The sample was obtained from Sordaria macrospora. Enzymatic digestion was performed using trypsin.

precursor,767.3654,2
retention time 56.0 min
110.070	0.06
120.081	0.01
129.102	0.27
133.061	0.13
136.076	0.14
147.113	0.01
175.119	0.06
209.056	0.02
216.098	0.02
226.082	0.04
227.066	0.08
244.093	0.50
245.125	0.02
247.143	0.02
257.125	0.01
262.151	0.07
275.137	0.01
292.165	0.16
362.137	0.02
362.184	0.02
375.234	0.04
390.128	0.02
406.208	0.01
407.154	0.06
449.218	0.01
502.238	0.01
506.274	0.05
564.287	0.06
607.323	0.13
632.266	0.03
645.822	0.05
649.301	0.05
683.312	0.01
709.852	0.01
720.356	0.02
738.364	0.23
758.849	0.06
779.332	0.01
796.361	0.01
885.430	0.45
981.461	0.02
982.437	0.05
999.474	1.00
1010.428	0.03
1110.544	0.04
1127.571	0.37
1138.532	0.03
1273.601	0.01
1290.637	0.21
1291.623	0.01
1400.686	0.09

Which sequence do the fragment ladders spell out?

The precursor ion (m/z 767.3654, charge 2+) has a neutral mass of 1532.716 Da.

Starting from water plus a proton (19.018), the y series reads from the C-terminus:
y1 175.119: +156.101 = R
y2 262.151: +87.032 = S
y3 375.234: +113.083 = L/I
y4 506.274: +131.040 = M
y5 607.323: +101.049 = T
y6 738.364: +131.041 = M
y7 885.430: +147.066 = F
y8 999.474: +114.044 = N
y9 1127.571: +128.097 = K
y10 1290.637: +163.066 = Y
From the last y ion to the whole peptide (MH+): 243.09 = a gap, perhaps D + Q, or E + N, or G + W

b fragments, read from the N-terminus, starting with one proton (1.007):
b2 244.093: +243.086 = a gap, perhaps D + Q, or E + N, or G + W
b3 407.154: +163.061 = Y
b5 649.301: +242.147 = a gap, perhaps K + N
b6 796.361: +147.060 = F

That gives <243.086>YKNFMTMLSR; these steps do not settle the rest. Read L as L or I.

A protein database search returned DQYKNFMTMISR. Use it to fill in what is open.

DQ accounts for the 243.086 gap (calc. 243.086).
Total: 1532.712 Da calculated, 1532.716 Da from the precursor.

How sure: high
Interpreted peaks: 120.08 F immonium; 136.08 Y immonium; 175.12 y(1)+; 216.10 a(2)+; 226.08 b(2)-H2O+; 227.07 b(2)-NH3+; 244.09 b(2)+; 245.13 y(2)-NH3+; 262.15 y(2)+; 292.17 int YK; 375.23 y(3)+; 390.13 b(3)-NH3+; 406.21 int YKN; 407.15 b(3)+; 506.27 y(4)+; 564.29 y(9)++; 607.32 y(5)+; 632.27 b(5)-NH3+; 645.82 y(10)++; 649.30 b(5)+; 709.85 y(11)++; 720.36 y(6)-H2O+; 738.36 y(6)+; 758.85 p-NH3++; 779.33 b(6)-NH3+; 796.36 b(6)+; 885.43 y(7)+; 981.46 y(8)-H2O+; 982.44 y(8)-NH3+; 999.47 y(8)+; 1110.54 y(9)-NH3+; 1127.57 y(9)+; 1273.60 y(10)-NH3+; 1290.64 y(10)+; 1400.69 y(11)-H2O+